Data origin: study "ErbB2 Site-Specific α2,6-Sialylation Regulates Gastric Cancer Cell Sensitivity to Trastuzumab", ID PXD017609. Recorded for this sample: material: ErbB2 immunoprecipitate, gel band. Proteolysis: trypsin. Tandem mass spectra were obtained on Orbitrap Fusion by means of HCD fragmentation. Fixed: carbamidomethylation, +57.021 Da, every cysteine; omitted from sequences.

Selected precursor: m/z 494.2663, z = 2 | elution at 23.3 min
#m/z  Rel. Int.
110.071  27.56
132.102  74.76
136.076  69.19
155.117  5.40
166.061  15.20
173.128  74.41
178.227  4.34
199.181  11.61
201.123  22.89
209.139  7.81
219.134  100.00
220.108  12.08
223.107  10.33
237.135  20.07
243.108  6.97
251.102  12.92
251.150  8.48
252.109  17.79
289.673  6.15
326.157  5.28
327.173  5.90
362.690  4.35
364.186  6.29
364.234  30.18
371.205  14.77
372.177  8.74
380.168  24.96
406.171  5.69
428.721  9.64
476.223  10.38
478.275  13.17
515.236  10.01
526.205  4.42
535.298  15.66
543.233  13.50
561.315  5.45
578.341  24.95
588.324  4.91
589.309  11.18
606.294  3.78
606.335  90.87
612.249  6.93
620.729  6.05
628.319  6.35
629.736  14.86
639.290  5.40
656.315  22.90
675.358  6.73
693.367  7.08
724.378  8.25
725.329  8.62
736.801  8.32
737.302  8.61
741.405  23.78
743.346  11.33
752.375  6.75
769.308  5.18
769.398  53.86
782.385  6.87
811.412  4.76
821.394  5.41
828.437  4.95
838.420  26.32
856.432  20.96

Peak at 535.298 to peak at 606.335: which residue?
Gap 71.037: alanine (A), residue mass 71.037.

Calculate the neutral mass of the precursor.
From (m/z − 1.00728) × 2 we get 986.518 Da.

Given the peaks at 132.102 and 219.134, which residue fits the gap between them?
That is a gap of 87.032, so it matches serine (S) (residue mass 87.032).

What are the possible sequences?
ILHNGAYSL (confidence 0.99)

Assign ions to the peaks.
219.134 y2; 606.335 b6; 132.102 y1; 136.076 immonium Y; 769.398 b7; 364.234 b3; 110.071 immonium H; 838.420 b8-H2O; 380.168 HNGA internal; 578.341 a6; 741.405 a7; 201.123 y2-H2O; 856.432 b8; 252.109 HN internal; 535.298 b5; 478.275 b4; 251.102 YS internal; 199.181 a2; 743.346 y7-H2O; 589.309 b6-NH3; 223.107 YS-CO internal; 428.721 b8(2+); 372.177 y7-H2O(2+); 251.150 LH internal; 243.108 NGA internal; 752.375 b7-NH3; 364.186 y3-H2O; 406.171 NGAY internal; 828.437 a8; 588.324 b6-H2O

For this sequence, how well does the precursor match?
Error in ppm: -0.5 (calculated m/z 494.2665).

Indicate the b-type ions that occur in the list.
b3, b4, b5, b6, b7 and b8.